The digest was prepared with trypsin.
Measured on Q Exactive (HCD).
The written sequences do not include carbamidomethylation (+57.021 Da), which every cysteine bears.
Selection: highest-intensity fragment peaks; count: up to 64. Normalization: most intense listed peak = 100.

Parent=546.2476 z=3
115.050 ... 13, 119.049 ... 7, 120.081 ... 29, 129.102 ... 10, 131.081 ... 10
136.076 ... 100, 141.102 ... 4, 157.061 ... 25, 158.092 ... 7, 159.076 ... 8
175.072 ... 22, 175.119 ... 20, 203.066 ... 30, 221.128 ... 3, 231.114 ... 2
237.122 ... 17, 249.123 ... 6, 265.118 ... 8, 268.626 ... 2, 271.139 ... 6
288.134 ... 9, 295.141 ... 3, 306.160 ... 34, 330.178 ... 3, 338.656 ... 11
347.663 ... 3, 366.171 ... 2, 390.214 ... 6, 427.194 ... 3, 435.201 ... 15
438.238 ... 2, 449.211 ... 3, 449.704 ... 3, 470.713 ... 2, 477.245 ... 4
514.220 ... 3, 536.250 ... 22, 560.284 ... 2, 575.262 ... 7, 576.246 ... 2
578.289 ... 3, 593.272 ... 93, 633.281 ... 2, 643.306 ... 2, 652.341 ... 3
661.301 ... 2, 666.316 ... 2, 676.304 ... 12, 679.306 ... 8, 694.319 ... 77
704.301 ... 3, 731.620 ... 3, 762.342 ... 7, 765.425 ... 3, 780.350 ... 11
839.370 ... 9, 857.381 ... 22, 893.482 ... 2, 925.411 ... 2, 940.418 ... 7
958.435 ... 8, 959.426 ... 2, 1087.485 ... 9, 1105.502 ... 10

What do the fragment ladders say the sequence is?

Precursor m/z 546.2476, charge 3+, neutral mass 1635.721 Da.

In the y series, reading runs from the C-terminus and begins at water plus a proton (19.018):
y1 175.119: +156.101 = R
y2 306.160: +131.041 = M
y3 435.201: +129.041 = E
y4 536.250: +101.049 = T
y5 593.272: +57.022 = G
y6 694.319: +101.047 = T
y7 857.381: +163.062 = Y
y8 958.435: +101.054 = T
y9 1105.502: +147.067 = F
Subtract the last y ion from the whole peptide (MH+): 531.23 = residues not identified by this step

The b ladder begins at 1.007 (a proton) and is read from the N-terminus:
b2 203.066: +202.059 = a gap that could be A + M, or D + S
b? 679.306: +476.240 = residues not identified by this step
b? 780.350: +101.044 = T

Between the cleavages of b 203.066 and y 1105.502, by the precursor mass: 329.17 = residues not identified by this step

From these steps alone: <202.059><329.17>FTYTGTEMR.

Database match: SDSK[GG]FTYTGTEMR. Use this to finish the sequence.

202.059 = SD (calculated 202.059)
329.17 = SK[GG] (calculated 329.170)
The whole peptide comes to 1635.720 Da, against 1635.721 measured.

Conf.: 99%
Annotation:
y1 +R	175.119
y2 +M	306.160
y3 +E	435.201
y4 +T	536.250
y4^2	268.626
y5 +G	593.272
y6 +T	694.319
y6^2	347.663
y7 +Y	857.381
y8 +T	958.435
y9 +F	1105.502
b2 +SD	203.066
b5 +SK[GG]F	679.306
b6 +T	780.350
y1-17	158.092
y5-18	575.262
y5-17	576.246
y5-18^2	288.134
y6-18	676.304
y6-18^2	338.656
y7-18	839.370
y8-18	940.418
y8-18^2	470.713
y9-18	1087.485
b4-18	514.220
b5-18	661.301
b6-18	762.342
b7-18	925.411
a2	175.072
internal TG-28	131.081
internal TG	159.076
internal FT-28	221.128
internal FT-18	231.114
internal TY-28	237.122
internal FT	249.123
internal TY	265.118
internal SK[GG]	330.178
internal K[GG]F	390.214
internal SK[GG]F	477.245
imm(F)	120.081
imm(Y)	136.076